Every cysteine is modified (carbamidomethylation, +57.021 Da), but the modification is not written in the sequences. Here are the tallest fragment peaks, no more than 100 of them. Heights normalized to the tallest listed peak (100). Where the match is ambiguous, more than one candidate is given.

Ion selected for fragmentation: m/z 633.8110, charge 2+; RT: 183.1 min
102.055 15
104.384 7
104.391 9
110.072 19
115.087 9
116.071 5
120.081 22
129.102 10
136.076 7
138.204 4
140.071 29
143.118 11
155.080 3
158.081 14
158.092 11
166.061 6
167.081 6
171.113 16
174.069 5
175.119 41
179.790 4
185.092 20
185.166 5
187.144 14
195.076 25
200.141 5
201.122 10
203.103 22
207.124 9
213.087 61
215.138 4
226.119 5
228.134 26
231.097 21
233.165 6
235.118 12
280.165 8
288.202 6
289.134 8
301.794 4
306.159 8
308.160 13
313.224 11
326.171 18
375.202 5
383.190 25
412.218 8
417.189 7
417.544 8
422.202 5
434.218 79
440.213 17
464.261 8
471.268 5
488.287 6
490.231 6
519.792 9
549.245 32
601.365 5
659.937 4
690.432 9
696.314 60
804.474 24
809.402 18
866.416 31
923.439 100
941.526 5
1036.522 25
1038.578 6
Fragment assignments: 175.12 is y1; 306.16 is y2; 434.22 is y4; 549.25 is y5; 696.31 is y6; 809.40 is y7; 866.42 is y8; 923.44 is y9; 1036.52 is y10; 231.10 is b2; 158.09 is y1-NH3; 289.13 is y2-NH3; 417.19 is y4-NH3; 213.09 is b2-H2O; 326.17 is b3-H2O; 383.19 is b4-H2O; 440.21 is b5-H2O; 102.06 is a1; 203.10 is a2; 143.12 is int(LG-CO); 171.11 is int(LG); 187.14 is int(TL-CO); 215.14 is int(TL); 228.13 is int(LGG); 375.20 is int(GGLF); 120.08 is immonium F
Suggested sequence: ETLGGLFDGAMR
Confidence in the match: 99%
Other contenders: n/a
PTMs: none
Formula: C54H87N15O18S
Monoisotopic mass: 1265.6074 Da
Protein: Phosphoenolpyruvate carboxykinase [GTP] (pckG, Q7WJQ9)
Protein's organism: Bordetella bronchiseptica
Measured neutral mass: 1265.607 Da

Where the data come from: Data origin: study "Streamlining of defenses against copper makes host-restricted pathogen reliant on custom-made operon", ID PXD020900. Species sampled: Bordetella bronchiseptica. The sample: material: cells; medium: Stainer-Scholte medium. Proteins were proteolysed with trypsin. The instrument was Q Exactive.